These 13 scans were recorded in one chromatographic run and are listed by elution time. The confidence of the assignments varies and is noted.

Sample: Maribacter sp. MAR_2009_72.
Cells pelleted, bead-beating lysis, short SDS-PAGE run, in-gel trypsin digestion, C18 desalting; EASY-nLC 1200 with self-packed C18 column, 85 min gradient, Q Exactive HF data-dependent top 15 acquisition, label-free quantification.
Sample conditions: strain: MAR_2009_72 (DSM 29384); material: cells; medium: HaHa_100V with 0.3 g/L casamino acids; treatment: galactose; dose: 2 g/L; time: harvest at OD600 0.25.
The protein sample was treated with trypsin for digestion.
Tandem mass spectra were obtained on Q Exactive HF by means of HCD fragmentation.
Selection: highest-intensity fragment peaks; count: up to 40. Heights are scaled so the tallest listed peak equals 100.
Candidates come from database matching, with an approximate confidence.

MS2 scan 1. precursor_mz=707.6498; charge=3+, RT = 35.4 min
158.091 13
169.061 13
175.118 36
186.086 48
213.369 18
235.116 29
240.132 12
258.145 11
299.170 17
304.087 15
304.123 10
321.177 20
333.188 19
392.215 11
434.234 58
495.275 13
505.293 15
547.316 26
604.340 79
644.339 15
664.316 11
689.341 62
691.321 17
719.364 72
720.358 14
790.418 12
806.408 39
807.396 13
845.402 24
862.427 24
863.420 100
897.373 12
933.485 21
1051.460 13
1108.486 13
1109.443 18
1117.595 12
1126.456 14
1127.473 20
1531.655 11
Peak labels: y1 (175.118); y3 (333.188); y4 (434.234); y5 (547.316); y6 (604.340); y7 (719.364); y8 (806.408); y9 (863.420); b2 (186.086); y9-H2O (845.402); b2-NH3 (169.061); b10-NH3 (1109.443); a2 (158.091); EK-H2O internal (240.132); EK internal (258.145)
Candidates:
* ANYEKEYNGGMGSN[Deamidated]GLTSAR with an M+1 precursor | fairly high

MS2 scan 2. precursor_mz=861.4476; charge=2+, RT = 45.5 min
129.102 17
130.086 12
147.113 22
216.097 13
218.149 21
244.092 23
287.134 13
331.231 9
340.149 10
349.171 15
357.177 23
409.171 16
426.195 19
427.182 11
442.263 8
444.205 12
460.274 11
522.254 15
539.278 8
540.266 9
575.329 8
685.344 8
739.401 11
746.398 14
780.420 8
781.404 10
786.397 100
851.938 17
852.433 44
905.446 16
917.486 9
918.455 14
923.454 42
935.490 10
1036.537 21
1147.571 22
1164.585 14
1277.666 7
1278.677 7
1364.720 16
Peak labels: y1 (147.113); y2 (218.149); y3 (331.231); y4 (460.274); y7 (786.397); y8 (923.454); y9 (1036.537); y10 (1164.585); y11 (1277.666); y12 (1364.720); y13++ (739.401); b2 (244.092); b3 (357.177); b4 (444.205); b6 (685.344); b8 (935.490); y1-H2O (129.102); y1-NH3 (130.086); y4-H2O (442.263); y8-H2O (905.446); y10-NH3 (1147.571); b3-NH3 (340.149); b4-H2O (426.195); b4-NH3 (427.182); b5-H2O (539.278); b5-NH3 (540.266); b7-H2O (780.420); b7-NH3 (781.404); b8-H2O (917.486); b8-NH3 (918.455); a2 (216.097); precursor-H2O++ (851.938); precursor-NH3++ (852.433); y11 isotope (1278.677)
Candidates:
* QDLSIQLHPNDELAK with an M+1 precursor | high

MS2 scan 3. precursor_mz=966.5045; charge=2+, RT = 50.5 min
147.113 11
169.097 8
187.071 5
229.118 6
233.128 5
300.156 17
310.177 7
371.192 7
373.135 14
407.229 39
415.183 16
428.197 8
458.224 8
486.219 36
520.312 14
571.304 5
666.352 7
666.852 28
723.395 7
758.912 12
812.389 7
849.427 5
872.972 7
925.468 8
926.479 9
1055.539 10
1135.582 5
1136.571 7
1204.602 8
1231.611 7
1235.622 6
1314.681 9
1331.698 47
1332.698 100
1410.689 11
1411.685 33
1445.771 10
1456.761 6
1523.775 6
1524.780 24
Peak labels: y1 (147.113); y2 (310.177); y3 (407.229); y4 (520.312); y9 (1136.571); y10 (1235.622); y11 (1332.698); y11++ (666.852); y12 (1445.771); y12++ (723.395); y13++ (758.912); y15++ (872.972); b2 (187.071); b3 (300.156); b4 (415.183); b5 (486.219); b13 (1411.685); b14 (1524.780); y11-H2O (1314.681); a5 (458.224); DI internal (229.118)
Candidates:
* ADIDALPVTERN[Deamidated]DLPYK with an M+1 precursor | medium
* ADIDALPVTERNDLPYK with an M+2 precursor | very low
Either deamidation, or the instrument picked a heavier isotope.

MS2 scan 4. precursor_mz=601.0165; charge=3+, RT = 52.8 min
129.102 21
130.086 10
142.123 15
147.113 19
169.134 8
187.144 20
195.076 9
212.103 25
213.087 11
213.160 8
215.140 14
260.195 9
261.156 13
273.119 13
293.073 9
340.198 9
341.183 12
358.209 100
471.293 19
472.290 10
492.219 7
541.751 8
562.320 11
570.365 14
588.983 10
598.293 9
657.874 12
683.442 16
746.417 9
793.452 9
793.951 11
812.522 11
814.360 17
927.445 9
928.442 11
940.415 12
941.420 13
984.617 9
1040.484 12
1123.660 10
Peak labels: y1 (147.113); y2 (260.195); y3++ (187.144); y7 (812.522); y9 (984.617); y12++ (657.874); y15++ (793.452); b2 (215.140); y1-H2O (129.102); y1-NH3 (130.086); y15++ isotope (793.951)
Candidates:
* LTGTISGWTAPKDVILK with an M+1 precursor | fairly high

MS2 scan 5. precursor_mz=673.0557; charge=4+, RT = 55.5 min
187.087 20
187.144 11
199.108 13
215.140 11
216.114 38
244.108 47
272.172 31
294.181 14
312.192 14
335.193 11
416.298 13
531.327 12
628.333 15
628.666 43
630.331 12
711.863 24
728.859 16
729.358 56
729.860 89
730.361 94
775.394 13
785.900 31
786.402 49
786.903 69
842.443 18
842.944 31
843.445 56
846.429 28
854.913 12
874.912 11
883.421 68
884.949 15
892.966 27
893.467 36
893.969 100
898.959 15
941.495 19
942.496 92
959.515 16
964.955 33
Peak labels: y3 (416.298); y4 (531.327); y6 (775.394); y7 (846.429); y8 (959.515); y11++ (630.331); y12++ (711.863); y15++ (854.913); y16++ (883.421); y17++ (964.955); b2 (244.108); y8-H2O (941.495); y8-NH3 (942.496); y16-NH3++ (874.912); a2 (216.114)
Candidates:
* GWESNWYGGNDYGDKLAEDDKIR with an M+1 precursor | fairly high

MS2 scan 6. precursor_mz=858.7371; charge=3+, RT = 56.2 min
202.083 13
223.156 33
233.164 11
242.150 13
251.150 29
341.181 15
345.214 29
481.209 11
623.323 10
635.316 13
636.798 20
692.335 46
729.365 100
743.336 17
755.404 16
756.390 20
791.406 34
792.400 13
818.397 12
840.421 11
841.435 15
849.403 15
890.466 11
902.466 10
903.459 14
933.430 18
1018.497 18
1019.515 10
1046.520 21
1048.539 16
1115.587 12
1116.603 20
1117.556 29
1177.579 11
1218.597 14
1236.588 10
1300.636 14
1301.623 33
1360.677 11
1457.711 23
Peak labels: y3 (345.214); y8 (756.390); y9 (903.459); y10 (1018.497); y12 (1301.623); b2 (251.150); b4 (481.209); b6 (743.336); b11++ (636.798); a2 (223.156); KDP internal (341.181)
Candidates:
* HIDDYVTANKDPWDFPN[Deamidated]AGAPTK with an M+1 precursor | fairly high
* HIDDYVTANKDPWDFPNAGAPTK with an M+2 precursor | very low
Either deamidation, or the instrument picked a heavier isotope.

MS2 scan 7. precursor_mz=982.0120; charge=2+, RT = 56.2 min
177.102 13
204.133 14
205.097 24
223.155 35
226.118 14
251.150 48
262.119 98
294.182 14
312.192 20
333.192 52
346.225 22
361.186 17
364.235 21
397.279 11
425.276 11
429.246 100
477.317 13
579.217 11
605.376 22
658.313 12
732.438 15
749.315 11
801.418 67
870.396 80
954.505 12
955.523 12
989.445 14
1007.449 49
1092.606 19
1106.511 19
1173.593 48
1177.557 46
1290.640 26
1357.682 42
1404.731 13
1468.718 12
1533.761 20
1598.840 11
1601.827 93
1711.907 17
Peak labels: y2 (204.133); y4 (429.246); y6 (658.313); y8 (870.396); y9 (1007.449); y10 (1106.511); y11 (1177.557); y12 (1290.640); y15 (1601.827); y15++ (801.418); b2 (205.097); b3 (262.119); b4 (361.186); b11 (1092.606); b15 (1533.761); y9-H2O (989.445); a2 (177.102); a4 (333.192); PQ internal (226.118); PTL-H2O internal (294.182); PTL internal (312.192); LIAV internal (397.279); PTLI internal (425.276)
Candidates:
* GFGVPTLIAVHPN[Deamidated]NDPQGK with an M+1 precursor | very low

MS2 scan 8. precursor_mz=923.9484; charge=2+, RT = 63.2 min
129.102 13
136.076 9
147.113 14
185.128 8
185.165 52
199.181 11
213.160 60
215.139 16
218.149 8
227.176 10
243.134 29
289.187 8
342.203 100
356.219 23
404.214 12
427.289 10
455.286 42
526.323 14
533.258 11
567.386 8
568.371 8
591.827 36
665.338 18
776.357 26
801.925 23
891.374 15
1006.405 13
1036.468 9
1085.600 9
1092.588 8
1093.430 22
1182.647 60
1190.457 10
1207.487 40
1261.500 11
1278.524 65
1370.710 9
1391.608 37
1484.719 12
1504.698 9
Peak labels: y1 (147.113); y2 (218.149); y3 (289.187); y4 (404.214); y5 (533.258); y7 (776.357); y9 (1006.405); y11 (1207.487); y12 (1278.524); y13 (1391.608); y14 (1504.698); b2 (213.160); b3 (342.203); b4 (455.286); b5 (568.371); y1-H2O (129.102); y11-NH3 (1190.457); y12-NH3 (1261.500); a2 (185.165); a4 (427.289); LA internal (185.128); IL-CO internal (199.181); IE-CO internal (215.139); IL internal (227.176); IE internal (243.134); IEI internal (356.219)
Candidates:
* VIEILANSDN[Deamidated]GWEDAAK with an M+1 precursor | fairly high

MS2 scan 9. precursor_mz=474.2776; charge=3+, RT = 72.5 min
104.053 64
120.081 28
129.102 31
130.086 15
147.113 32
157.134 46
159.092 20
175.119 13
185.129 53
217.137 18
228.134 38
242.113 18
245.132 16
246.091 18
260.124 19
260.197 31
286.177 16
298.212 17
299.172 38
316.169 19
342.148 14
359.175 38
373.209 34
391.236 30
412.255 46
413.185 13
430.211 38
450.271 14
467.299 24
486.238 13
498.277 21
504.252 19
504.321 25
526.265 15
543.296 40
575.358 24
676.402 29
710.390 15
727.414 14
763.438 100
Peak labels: y1 (147.113); y2 (260.197); y3 (391.236); y4 (504.321); y5 (575.358); y6 (676.402); y7 (763.438); b2 (185.129); b3 (298.212); b4 (412.255); b5 (543.296); y1-H2O (129.102); y1-NH3 (130.086); b5-NH3 (526.265); a2 (157.134); MI-CO internal (217.137); LN internal (228.134); STA-H2O internal (242.113); MI internal (245.132); NM internal (246.091); STA internal (260.124); TAL internal (286.177); ALN internal (299.172); ALM internal (316.169); LNM internal (359.175); ISTA internal (373.209); ALNM internal (430.211); immonium M (104.053)
Candidates:
* LALNMISTALMIK with an M+2 precursor | high

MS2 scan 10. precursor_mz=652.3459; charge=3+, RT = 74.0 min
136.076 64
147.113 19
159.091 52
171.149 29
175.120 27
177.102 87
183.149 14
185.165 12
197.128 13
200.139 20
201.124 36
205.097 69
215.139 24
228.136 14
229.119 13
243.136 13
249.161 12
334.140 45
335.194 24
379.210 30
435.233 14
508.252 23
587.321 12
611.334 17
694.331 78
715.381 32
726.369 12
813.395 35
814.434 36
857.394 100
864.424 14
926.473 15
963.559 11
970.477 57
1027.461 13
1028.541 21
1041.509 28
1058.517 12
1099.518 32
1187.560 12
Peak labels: y1 (147.113); y3 (335.194); y5 (611.334); y6 (726.369); y7 (813.395); y8 (926.473); y9 (1041.509); b2 (228.136); b6 (715.381); b7 (814.434); b9 (1028.541); a2 (200.139); immonium Y (136.076)
Candidates:
* NLKPDFVVDISDYITSK with an M+1 precursor | high

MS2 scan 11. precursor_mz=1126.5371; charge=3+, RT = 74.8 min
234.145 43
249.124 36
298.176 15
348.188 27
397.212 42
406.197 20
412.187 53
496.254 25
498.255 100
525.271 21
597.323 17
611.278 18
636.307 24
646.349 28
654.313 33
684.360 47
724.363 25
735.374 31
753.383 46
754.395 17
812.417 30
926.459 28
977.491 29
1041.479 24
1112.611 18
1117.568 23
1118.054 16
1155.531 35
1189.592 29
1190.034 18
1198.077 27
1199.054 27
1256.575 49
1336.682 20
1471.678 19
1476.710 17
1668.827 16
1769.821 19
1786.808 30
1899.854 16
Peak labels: y2 (234.145); y3 (397.212); y4 (498.255); y5 (597.323); y6 (684.360); y8 (812.417); y9 (926.459); y10 (1041.479); y11 (1155.531); y12 (1256.575); y14 (1471.678); y18 (1786.808); y19 (1899.854); y24++ (1198.077); b2 (249.124); b3 (412.187); b4 (525.271); b5 (654.313); b6 (753.383); b5-H2O (636.307); b6-H2O (735.374); b10-NH3 (1189.592); YLE internal (406.197); PQGNV internal (496.254)
Candidates:
* TFYLEVLDPQGNVLGGSNSQTNDNGASVTYSK with an M+2 precursor | fairly high
* TFYLEVLDPQGN[Deamidated]VLGGSNSQTNDNGASVTYSK with an M+1 precursor | very low
Either deamidation, or the instrument picked a heavier isotope.

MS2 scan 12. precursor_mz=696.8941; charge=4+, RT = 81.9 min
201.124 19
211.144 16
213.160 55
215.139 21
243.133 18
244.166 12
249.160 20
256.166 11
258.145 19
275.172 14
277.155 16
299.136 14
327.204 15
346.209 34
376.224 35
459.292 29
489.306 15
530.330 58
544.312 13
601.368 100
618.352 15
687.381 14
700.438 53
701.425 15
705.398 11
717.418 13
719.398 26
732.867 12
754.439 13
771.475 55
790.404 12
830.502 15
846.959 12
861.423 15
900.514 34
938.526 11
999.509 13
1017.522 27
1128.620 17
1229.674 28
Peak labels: y2 (275.172); y3 (346.209); y4 (459.292); y5 (530.330); y6 (601.368); y7 (700.438); y8 (771.475); y9 (900.514); y11 (1128.620); y12 (1229.674); b2 (213.160); b3 (376.224); b4 (489.306); b5 (618.352); b6 (719.398); b9 (1017.522); y2-NH3 (258.145); y8-NH3 (754.439); b9-H2O (999.509); PL internal (211.144); LT internal (215.139); IE internal (243.133); IY-CO internal (249.160); AAL internal (256.166); IY internal (277.155); PSN internal (299.136); AALA internal (327.204)
Candidates:
* VIYIETPSNPLLTITDLEAVAALAQK with an M+1 precursor | high

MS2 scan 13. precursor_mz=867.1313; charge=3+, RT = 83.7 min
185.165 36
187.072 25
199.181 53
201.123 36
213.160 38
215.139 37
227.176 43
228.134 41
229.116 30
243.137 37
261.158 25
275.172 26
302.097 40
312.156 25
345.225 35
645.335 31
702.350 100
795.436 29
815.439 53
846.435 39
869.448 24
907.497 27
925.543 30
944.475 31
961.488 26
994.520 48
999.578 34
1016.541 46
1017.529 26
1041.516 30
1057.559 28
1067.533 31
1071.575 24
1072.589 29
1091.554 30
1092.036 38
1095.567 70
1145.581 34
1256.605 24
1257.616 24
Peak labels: y3 (345.225); y6 (645.335); y7 (702.350); y8 (815.439); y9 (944.475); y10 (1057.559); b2 (229.116); b7 (869.448); a2 (201.123); PVD internal (312.156)
Candidates:
* LDWVLNQPVDIFVLELGANDGLR with an M+3 precursor | fairly high